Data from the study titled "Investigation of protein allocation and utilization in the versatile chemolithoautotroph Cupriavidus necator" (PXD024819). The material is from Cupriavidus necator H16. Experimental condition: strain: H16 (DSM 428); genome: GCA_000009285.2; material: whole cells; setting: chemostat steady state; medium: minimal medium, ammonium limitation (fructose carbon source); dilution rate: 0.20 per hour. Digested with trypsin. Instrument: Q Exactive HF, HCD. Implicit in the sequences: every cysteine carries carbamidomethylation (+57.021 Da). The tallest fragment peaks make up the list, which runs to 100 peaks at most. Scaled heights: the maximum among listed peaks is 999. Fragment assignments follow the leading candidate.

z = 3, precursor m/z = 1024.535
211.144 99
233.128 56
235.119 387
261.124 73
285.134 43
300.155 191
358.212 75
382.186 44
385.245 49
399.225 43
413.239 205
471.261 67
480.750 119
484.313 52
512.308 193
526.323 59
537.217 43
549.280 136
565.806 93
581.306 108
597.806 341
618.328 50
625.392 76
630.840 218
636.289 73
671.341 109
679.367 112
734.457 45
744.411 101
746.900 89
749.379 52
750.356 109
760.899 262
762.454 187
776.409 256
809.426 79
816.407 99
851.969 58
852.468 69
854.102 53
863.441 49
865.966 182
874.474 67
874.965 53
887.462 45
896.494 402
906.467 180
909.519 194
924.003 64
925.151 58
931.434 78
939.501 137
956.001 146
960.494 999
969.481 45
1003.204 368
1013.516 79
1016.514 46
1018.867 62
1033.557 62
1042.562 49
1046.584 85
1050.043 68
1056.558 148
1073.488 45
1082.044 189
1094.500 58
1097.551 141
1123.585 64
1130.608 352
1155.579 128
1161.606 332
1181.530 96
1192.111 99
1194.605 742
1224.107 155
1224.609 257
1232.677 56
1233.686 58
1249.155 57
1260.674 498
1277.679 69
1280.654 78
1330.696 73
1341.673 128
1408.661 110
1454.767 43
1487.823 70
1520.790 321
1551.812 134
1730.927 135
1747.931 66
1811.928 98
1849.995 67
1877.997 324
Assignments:
211.144,PL internal
233.128,PY-CO internal
235.119,PH internal
261.124,PY internal
285.134,HF internal
300.155,b3
358.212,PLF internal
382.186,FPH internal
385.245,a4
413.239,b4
471.261,PYPL internal
480.750,y9(2+)
484.313,a5
512.308,b5
537.217,HFHD internal
549.280,y10(2+)
565.806,y11-CH4SO(2+)
581.306,b10(2+)
597.806,y11(2+)
618.328,PYPLF internal
625.392,b6
630.840,b11(2+)
671.341,y12(2+)
679.367,b12(2+)
734.457,a7
744.411,y14-CH4SO(2+)
750.356,y7
760.899,b13(2+)
762.454,b7
776.409,y14(2+)
809.426,b14(2+)
863.441,y8
865.966,b15(2+)
896.494,y9-CH4SO
906.467,y16(2+)
909.519,b8
924.003,y17-CH4SO(2+)
939.501,b16(2+)
956.001,y17(2+)
960.494,y9
1003.204,precursor-CH4SO(3+)
1013.516,y18(2+)
1018.867,precursor-NH3(3+)
1033.557,y10-CH4SO
1046.584,b9
1050.043,y19-CH4SO(2+)
1056.558,b18(2+)
1082.044,y19(2+)
1097.551,y10
1123.585,y20-CH4SO(2+)
1130.608,y11-CH4SO
1155.579,y20(2+)
1161.606,b10
1192.111,y21-CH4SO(2+)
1194.605,y11
1224.107,y21(2+)
1224.609,y21(2+) M+1
1232.677,a11
1233.686,a11 M+1
1260.674,b11
1277.679,y12-CH4SO
1280.654,y22(2+)
1341.673,y12
1454.767,y13
1520.790,b13
1551.812,y14
1730.927,b15
1747.931,y16-CH4SO
1811.928,y16
1849.995,a16
1877.997,b16
Hits:
1) VAEIVIHFHDVPYPLFPHPLGIM[+15.9949]SGNR (99%)
Modified residues: oxidation on M23
Elemental formula: C144H215N37O36S
Calculated monoisotopic mass: 3070.5851 Da
Explained intensity: 88%
Bond coverage: 18 of 26
Source protein: Glucose-6-phosphate 1-dehydrogenase (zwf2, Q0K136)
Residues: 354-380
Organism: Cupriavidus necator
Order taken from the database: V1-E3, G21-R27